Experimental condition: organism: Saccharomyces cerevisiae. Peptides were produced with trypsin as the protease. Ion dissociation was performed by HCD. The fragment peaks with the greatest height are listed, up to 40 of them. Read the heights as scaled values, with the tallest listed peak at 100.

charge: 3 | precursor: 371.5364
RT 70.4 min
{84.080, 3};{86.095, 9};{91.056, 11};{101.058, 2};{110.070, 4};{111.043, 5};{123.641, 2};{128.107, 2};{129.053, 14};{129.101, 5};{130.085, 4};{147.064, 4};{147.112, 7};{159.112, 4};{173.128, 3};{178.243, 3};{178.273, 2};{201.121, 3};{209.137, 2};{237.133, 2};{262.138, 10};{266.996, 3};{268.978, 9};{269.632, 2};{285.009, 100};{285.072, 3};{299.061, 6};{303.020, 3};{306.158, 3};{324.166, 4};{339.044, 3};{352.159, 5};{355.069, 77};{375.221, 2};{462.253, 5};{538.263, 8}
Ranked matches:
#1 SVHVDLSLDK: 0.99
Mods: none | Backbone bonds with an ion: 6 of 9 | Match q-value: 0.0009
What each peak is:
147.112,y1 +K
262.138,y2 +D
375.221,y3 +L
462.253,y4 +S
324.166,b3 +SVH
538.263,b5 +VD
269.632,b5²⁺
129.101,y1-H2O
130.085,y1-NH3
306.158,b3-H2O
159.112,a2
84.080,immonium K-NH3
86.095,immonium L/I
110.070,immonium H